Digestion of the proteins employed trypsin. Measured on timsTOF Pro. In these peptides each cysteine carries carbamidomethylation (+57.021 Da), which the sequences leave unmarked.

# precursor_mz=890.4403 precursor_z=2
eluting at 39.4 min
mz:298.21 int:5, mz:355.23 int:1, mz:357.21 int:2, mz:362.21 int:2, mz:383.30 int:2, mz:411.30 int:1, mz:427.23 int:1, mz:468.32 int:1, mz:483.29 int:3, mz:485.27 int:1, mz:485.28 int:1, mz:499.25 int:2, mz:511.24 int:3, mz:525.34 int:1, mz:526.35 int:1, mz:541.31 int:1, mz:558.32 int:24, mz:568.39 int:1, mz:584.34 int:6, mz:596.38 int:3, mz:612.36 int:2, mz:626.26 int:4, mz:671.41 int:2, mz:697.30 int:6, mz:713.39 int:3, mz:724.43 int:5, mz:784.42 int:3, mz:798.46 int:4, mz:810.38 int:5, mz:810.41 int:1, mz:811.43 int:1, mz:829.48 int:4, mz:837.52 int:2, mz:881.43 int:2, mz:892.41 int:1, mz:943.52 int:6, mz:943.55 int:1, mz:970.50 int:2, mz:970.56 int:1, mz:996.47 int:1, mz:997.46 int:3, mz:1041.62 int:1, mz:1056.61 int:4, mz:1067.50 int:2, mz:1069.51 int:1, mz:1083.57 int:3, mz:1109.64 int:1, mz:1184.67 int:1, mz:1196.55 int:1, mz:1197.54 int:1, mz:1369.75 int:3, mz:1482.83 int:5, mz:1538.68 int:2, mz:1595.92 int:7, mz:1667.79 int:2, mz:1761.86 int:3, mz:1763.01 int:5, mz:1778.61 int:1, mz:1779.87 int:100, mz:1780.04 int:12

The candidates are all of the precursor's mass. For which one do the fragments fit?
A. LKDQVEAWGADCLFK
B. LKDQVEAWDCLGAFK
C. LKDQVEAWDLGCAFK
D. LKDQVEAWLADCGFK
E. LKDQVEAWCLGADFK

D
b and y ions with a match: 11 for A, 11 for B, 11 for C, 15 for D and 11 for E.

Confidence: high
Peak labels:
mz,ion
511.24,y4
626.26,y5
697.30,y6
810.38,y7
996.47,y8
1067.50,y9
1196.55,y10
1538.68,y13
357.21,b3
485.28,b4
584.34,b5
713.39,b6
784.42,b7
970.50,b8
1083.57,b9
881.43,precursor-H2O(2+)
1779.87,precursor
Likely also present: IAIIGGAQLNGTIPVSGAK, 2+, precursor 890.52. Ions: b3 298.21, y4 362.21, b4 411.30, b5 468.32, b6 525.34, y6 558.32, b7 596.38, y7 671.41, b8 724.43, y9 829.48, b9 837.52, y10 943.52, y11 1056.61, b12 1109.64, y12 1184.67, y15 1369.75, y16 1482.83, y17 1595.92